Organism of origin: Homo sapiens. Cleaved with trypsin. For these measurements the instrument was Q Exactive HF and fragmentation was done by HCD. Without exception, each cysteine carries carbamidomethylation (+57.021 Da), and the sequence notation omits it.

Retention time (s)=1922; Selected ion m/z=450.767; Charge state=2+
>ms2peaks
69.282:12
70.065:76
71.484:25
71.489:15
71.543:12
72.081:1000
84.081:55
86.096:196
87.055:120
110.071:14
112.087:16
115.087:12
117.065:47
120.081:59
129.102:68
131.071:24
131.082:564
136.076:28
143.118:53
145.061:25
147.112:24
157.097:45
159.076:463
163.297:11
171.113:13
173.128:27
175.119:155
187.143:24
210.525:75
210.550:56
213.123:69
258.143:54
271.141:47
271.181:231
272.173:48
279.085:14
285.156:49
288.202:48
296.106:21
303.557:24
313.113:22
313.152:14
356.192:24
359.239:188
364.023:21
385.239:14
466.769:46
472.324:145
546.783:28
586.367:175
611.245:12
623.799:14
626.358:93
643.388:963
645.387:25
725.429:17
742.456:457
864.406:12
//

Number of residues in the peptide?
9 residues in total.

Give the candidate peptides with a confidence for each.
#1 SAVGNLALR: firm

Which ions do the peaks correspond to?
Imm-V = 72.081, Imm-L/I = 86.096, Imm-N = 87.055, Imm-R-17 = 112.087, int. VG-28 = 129.102, a2 = 131.082, int. AV-28 = 143.118, int. VG = 157.097, b2 = 159.076, int. AV = 171.113, y1 = 175.119, b3 = 258.143, int. VGN = 271.141, int. GNL = 285.156, y2 = 288.202, int. GNLA = 356.192, y3 = 359.239, y4 = 472.324, y5 = 586.367, y6-17 = 626.358, y6 = 643.388, y7-17 = 725.429, y7 = 742.456

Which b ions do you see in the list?
b2 and b3.

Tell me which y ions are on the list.
y1, y2, y3, y4, y5, y6 and y7.

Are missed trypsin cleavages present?
Count: 0.